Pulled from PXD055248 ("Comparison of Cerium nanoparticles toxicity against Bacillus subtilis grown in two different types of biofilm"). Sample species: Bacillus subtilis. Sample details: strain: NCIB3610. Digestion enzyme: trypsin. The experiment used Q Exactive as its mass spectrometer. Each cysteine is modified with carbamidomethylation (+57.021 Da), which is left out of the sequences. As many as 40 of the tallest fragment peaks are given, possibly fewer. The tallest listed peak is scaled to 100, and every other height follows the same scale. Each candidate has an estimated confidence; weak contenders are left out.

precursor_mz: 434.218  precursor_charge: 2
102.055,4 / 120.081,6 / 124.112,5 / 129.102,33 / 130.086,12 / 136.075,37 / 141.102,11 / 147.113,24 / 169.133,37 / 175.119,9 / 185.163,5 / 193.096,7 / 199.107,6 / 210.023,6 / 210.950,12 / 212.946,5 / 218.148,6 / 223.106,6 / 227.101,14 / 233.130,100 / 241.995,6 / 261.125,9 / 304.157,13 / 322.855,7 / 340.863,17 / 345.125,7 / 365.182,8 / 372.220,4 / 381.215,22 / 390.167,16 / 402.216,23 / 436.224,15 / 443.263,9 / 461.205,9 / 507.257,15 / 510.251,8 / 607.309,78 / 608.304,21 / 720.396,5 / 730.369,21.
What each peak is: {"102.055": "imm E", "129.102": "y1-H2O", "130.086": "y1-NH3", "136.075": "imm Y", "147.113": "y1", "199.107": "internal PE-CO", "218.148": "y2", "227.101": "internal PE", "233.130": "a2", "261.125": "b2", "304.157": "y5++", "381.215": "y3", "390.167": "internal PEY", "402.216": "prec-CH4SO++", "461.205": "internal PEYA", "510.251": "y4", "607.309": "y5", "720.396": "y6"}
Rank 1: M(ox)LPEYAK
Estimated confidence: 99%
Next best: none
Matched intensity: 64% | Bond coverage: 6 of 6 | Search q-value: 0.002 | Protein match: Flotillin-like protein FloT (floT, O32076) | Organism: Bacillus subtilis